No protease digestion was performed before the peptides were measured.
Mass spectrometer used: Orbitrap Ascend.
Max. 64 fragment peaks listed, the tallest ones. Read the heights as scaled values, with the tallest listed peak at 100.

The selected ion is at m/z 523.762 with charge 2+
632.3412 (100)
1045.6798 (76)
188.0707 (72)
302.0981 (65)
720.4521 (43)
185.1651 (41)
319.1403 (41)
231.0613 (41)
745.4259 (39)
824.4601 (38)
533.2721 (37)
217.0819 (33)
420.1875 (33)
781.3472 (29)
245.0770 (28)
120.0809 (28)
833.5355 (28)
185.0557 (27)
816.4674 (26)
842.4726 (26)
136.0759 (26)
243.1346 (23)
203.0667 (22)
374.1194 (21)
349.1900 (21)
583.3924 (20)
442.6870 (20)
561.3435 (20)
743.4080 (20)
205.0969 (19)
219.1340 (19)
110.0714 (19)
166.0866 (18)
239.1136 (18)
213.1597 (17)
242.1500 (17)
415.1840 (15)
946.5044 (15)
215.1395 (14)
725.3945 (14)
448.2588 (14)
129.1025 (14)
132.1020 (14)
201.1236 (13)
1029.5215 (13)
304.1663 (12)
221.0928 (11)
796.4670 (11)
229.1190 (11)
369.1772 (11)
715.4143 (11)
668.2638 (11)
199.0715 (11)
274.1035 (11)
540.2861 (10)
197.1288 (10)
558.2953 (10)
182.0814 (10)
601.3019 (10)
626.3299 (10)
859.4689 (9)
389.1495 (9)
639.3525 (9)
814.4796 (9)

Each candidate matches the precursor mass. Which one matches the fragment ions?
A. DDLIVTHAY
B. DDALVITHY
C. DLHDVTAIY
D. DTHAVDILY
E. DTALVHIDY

B, DDALVITHY. For the b and y ions, the match counts are 3 for A, 10 for B, 2 for C, 2 for D and 2 for E.

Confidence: very strong
Annotation: 182.0814 y1 | 319.1403 y2 | 420.1875 y3 | 533.2721 y4 | 632.3412 y5 | 745.4259 y6 | 816.4674 y7 | 231.0613 b2 | 302.0981 b3 | 415.1840 b4 | 203.0667 a2 | 274.1035 a3 | 110.0714 imm H | 136.0759 imm Y
Another precursor seems to contribute: DEEIIVKAM [z=2] - 245.0770 b2 | 349.1900 y3 | 374.1194 b3 | 448.2588 y4 | 561.3435 y5